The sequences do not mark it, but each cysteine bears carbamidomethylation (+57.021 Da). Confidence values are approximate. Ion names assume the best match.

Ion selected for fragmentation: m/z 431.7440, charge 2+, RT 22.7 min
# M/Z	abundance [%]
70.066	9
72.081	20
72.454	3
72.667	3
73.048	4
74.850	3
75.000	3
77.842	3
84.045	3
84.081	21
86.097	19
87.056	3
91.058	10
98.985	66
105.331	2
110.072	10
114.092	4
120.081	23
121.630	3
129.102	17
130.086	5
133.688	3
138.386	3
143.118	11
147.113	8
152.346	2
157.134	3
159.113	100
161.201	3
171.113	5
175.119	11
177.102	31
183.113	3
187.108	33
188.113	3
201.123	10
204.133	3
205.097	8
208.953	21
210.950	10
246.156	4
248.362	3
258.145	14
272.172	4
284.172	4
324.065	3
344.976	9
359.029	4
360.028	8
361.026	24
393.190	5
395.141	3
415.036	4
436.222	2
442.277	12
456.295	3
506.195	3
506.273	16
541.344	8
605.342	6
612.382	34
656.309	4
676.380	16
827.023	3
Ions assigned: a2 at 159.113, y6-CH4SO at 612.382, b2 at 187.108, immonium V at 72.081, immonium L/I at 86.097, y4 at 506.273, y6 at 676.380, b3 at 258.145, y4-CH4SO at 442.277, y1 at 175.119, y5-CH4SO at 541.344, y5 at 605.342, y3 at 393.190, y2 at 246.156, b2 iso1 at 188.113
Top hit: SVAVLM[Oxidation]AR
Posterior probability: 0.99
Formula: C36H67N11O11S; Calculated mass: 861.4742 Da; Precursor error: -0.9 ppm; Bonds covered: 6 of 7; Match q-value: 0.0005; Taxon: Aspergillus brasiliensis

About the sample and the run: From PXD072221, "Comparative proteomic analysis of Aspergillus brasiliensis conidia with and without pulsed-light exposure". The sample was obtained from Aspergillus brasiliensis CBS 101740. Sample details: strain: CBS 101740; material: conidia; treatment: pulsed light; dose: 1.24 J/cm2. The proteins underwent trypsin digestion. Instrument for these spectra: Q Exactive HF.